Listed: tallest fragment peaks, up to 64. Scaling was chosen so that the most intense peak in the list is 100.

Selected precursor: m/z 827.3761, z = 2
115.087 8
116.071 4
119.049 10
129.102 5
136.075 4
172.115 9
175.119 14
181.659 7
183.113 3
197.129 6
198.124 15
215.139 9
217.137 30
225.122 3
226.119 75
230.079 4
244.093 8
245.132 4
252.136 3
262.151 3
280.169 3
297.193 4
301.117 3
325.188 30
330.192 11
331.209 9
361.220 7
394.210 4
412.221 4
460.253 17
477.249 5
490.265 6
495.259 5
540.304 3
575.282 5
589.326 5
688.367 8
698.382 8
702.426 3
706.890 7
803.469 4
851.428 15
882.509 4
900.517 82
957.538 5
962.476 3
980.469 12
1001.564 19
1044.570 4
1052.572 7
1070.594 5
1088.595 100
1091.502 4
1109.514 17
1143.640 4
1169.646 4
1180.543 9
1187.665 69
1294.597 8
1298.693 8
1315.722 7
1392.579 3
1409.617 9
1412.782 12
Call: MIDNAEEYLDEGVR - high
Modifications: none | Theoretical neutral mass: 1652.7352 Da | Mass error: +1.5 ppm | Share of listed intensity explained: 22% | Backbone bonds with an ion: 11 of 13 | Source protein: HTH-type transcriptional regulatory protein RaaS (raaS, O86312) | Location: 116-129 | Species: Mycobacterium tuberculosis | Observed mass: 1652.738 Da
Assigned peaks: 217.137 is a2; 460.253 is y4; 1109.514 is y9; 851.428 is y7; 175.119 is y1; 980.469 is y8; 1409.617 is y12; 1180.543 is y10; 331.209 is y3; 688.367 is y6; 1294.597 is y11; 575.282 is y5; 245.132 is b2; 1091.502 is y9-H2O; 136.075 is immonium Y; 301.117 is internal DNA; 1392.579 is y12-NH3

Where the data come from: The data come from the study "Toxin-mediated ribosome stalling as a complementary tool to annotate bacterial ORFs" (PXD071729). The sample is from Mycobacterium tuberculosis H37Rv. Protease: trypsin. MS used: Orbitrap Eclipse.